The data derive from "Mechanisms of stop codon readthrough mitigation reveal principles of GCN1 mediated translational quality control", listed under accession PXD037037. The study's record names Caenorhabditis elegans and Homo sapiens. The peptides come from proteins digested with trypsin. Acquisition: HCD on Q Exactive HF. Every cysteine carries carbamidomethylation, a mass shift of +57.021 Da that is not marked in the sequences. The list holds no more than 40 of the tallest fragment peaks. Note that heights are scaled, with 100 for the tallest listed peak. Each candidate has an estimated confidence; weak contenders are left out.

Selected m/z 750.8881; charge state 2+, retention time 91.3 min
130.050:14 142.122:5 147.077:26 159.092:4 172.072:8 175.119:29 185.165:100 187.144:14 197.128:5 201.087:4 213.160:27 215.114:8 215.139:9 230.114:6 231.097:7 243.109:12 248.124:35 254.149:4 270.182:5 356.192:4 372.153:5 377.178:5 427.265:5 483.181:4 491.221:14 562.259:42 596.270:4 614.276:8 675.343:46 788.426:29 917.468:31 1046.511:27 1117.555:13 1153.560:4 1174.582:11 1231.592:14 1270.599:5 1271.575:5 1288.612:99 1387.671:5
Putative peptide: LVGGGAEEIIANSDR
Est. probability: 0.99
Modified residues: none | Elemental formula: C62H105N19O24 | Monoisotopic mass: 1499.7580 Da | Error: +2.4 ppm | Bonds covered: 12 of 14 | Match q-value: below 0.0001 | Taxon: Caenorhabditis elegans | Precursor neutral mass: 1499.762 Da
Matched peaks: 172.072 = int GGG | 175.119 = y_1 | 185.165 = a_2 | 201.087 = int AE | 213.160 = b_2 | 243.109 = int GGGA | 270.182 = b_3 | 377.178 = y_3 | 491.221 = y_4 | 562.259 = y_5 | 675.343 = y_6 | 788.426 = y_7 | 917.468 = y_8 | 1046.511 = y_9 | 1117.555 = y_10 | 1231.592 = y_12 | 1270.599 = y_13-H2O | 1271.575 = y_13-NH3 | 1288.612 = y_13 | 1387.671 = y_14